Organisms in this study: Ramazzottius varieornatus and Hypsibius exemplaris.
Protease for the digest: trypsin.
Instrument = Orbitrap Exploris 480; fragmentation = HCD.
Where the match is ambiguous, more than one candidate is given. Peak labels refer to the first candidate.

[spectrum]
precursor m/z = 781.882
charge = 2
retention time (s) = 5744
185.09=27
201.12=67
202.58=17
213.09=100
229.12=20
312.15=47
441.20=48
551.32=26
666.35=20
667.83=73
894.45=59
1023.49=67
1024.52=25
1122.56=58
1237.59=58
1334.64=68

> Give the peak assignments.
mz,ion
551.32,y5
666.35,y6
894.45,y8
1023.49,y9
1122.56,y10
1237.59,y11
1334.64,y12
667.83,y12 2+
229.12,b2
441.20,b4
201.12,a2
185.09,int. PD-CO
213.09,int. PD
312.15,int. VPD

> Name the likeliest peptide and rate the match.
1. EVPDVEIDDSGIFK	0.99

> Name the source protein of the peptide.
Uncharacterized protein (RvY_04300-1, A0A1D1UY16, Ramazzottius varieornatus), residues 5 to 18.